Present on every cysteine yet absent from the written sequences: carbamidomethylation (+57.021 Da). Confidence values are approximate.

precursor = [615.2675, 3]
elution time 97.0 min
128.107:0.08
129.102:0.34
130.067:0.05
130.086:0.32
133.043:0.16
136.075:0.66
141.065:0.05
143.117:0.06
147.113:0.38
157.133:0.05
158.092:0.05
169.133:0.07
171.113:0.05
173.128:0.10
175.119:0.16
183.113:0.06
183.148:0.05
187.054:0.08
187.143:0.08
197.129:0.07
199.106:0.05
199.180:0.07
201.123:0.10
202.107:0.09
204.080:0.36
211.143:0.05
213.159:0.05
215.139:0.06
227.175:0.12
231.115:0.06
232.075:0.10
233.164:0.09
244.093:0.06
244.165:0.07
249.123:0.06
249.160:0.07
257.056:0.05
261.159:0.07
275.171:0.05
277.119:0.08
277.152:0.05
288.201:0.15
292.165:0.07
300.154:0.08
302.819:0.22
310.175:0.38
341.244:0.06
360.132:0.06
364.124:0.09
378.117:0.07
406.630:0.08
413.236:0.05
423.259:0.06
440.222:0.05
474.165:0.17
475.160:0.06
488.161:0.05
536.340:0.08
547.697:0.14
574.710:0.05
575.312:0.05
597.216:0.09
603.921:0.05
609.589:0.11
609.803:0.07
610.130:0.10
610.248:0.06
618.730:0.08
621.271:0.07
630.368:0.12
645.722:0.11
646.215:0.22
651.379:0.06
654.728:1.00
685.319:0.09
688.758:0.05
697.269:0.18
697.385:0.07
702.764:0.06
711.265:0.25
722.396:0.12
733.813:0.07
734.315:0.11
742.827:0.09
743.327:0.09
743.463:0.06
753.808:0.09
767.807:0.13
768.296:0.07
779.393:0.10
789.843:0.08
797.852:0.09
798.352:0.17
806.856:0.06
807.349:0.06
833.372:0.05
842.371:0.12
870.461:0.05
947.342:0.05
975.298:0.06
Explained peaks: 129.102 y1-H2O, 130.086 y1-NH3, 133.043 a1, 136.075 imm Y, 147.113 y1, 204.080 a2, 232.075 b2, 292.165 y2-H2O, 300.154 internal ADL, 310.175 y2, 360.132 b3, 413.236 internal ADLL, 423.259 y3, 475.160 b4, 536.340 y4, 609.589 parent-NH3 3+, 651.379 y5, 685.319 y11 2+, 722.396 y6, 734.315 y12-NH3 2+, 742.827 y12 2+, 743.327 y12 2+ M+1, 797.852 y13-H2O 2+, 798.352 y13-NH3 2+, 806.856 y13 2+, 833.372 y14-H2O 2+, 842.371 y14 2+
Proposed peptide: CAQDLEGYFADLLYK with a calcium ion in place of two protons (+37.947 Da) (unlocalised)
Confidence in the match: very likely
Lower-ranked matches: -
Protein's organism: Mus musculus; Measured neutral mass: 1842.781 Da

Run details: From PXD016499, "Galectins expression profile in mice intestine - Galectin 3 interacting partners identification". The sample was sourced from Mus musculus. Sample details: strain: C57BL/6; material: jejunum enterocytes. Digestion was done with trypsin. Precursors were fragmented using HCD.